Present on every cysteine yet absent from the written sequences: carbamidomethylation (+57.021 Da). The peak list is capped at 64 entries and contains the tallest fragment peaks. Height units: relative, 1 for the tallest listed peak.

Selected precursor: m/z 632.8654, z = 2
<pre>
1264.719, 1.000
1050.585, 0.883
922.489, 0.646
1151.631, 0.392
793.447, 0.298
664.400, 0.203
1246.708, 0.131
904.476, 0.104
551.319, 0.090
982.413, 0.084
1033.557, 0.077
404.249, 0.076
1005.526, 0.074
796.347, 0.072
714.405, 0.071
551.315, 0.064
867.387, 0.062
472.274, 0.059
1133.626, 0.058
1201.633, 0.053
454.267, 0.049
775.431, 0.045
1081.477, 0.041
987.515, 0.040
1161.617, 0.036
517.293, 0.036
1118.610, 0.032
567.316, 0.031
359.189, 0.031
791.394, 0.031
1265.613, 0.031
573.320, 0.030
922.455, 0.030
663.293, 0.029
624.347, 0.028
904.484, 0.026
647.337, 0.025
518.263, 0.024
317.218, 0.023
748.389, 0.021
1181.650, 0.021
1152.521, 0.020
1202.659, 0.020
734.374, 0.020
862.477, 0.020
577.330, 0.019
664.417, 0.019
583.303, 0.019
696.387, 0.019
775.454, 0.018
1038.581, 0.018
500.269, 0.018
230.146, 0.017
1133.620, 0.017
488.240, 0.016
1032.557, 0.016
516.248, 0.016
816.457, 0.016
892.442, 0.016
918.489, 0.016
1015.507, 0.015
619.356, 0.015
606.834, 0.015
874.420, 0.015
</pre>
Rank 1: LTKEEIFSGIK
Posterior probability: 99%
Runners-up: nothing close
Matched intensity: 77% | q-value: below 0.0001 | Measured neutral mass: 1263.716 Da
Ion assignments: 1264.719 parent, 1050.585 y9, 922.489 y8, 1151.631 y10, 793.447 y7, 664.400 y6, 904.476 y8-H2O, 551.319 y5, 1033.557 y9-NH3, 404.249 y4, 1005.526 b9, 714.405 b6, 472.274 b4, 454.267 b4-H2O, 775.431 y7-H2O, 987.515 b9-H2O, 1118.610 b10, 567.316 y10-H2O 2+, 624.347 parent-NH3 2+, 317.218 y3, 583.303 b5-H2O, 696.387 b6-H2O, 500.269 int(KEEI), 1133.620 y10-H2O

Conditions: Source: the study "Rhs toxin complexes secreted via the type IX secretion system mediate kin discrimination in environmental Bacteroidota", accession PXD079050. Species sampled: Chryseobacterium nematophagum. Experimental condition: material: culture supernatant (secreted proteins); time: overnight culture; extract: TCA precipitation. The peptides result from digestion with trypsin. Analysis was carried out on timsTOF HT.